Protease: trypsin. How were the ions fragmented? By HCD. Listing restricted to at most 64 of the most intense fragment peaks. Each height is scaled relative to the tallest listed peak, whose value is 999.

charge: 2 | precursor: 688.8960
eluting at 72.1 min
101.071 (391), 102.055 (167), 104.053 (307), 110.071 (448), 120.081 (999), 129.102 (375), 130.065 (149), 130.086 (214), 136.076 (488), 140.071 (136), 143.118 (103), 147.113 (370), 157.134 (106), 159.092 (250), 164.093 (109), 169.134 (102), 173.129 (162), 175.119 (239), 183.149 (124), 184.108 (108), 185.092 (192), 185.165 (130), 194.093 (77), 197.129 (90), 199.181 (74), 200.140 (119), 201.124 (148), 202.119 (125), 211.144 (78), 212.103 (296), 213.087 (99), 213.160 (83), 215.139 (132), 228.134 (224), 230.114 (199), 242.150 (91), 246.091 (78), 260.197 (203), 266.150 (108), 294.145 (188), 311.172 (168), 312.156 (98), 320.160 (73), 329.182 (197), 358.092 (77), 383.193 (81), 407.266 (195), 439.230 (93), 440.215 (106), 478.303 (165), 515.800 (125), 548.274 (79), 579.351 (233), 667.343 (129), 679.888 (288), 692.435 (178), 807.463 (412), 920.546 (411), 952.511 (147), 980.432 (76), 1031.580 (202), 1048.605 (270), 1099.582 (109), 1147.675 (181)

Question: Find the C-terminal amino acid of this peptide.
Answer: Lysine, written K.

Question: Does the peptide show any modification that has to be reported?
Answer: None.

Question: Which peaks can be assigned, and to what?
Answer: 101.071 is a1, 120.081 is immonium F, 129.102 is y1-H2O, 130.086 is y1-NH3, 147.113 is y1, 173.129 is internal TV-CO, 197.129 is internal IT-H2O, 200.140 is internal VQ-CO, 201.124 is internal TV, 202.119 is a2, 212.103 is b2-H2O, 213.087 is b2-NH3, 215.139 is internal IT, 228.134 is internal VQ, 230.114 is b2, 242.150 is internal QL, 260.197 is y2, 311.172 is b3-H2O, 312.156 is b3-NH3, 320.160 is internal TAF, 329.182 is b3, 407.266 is y3, 439.230 is b4-H2O, 440.215 is b4-NH3, 478.303 is y4, 515.800 is y9-H2O 2+, 579.351 is y5, 667.343 is b6-H2O, 679.888 is p-H2O 2+, 692.435 is y6, 807.463 is y7, 920.546 is y8, 952.511 is b9-H2O, 1031.580 is y9-NH3, 1048.605 is y9, 1099.582 is b10-H2O, 1147.675 is y10

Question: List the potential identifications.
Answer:
#1 QTVQLDITAFLK - 99%

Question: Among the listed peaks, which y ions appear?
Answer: y1, y2, y3, y4, y5, y6, y7, y8, y9 and y10.

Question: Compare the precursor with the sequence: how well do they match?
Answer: Error +4.6 ppm vs. calculated m/z 688.8928.

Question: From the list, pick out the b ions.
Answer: b2 and b3.

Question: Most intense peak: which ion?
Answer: Assignment for m/z 120.081: immonium F, i.e. the immonium ion of phenylalanine.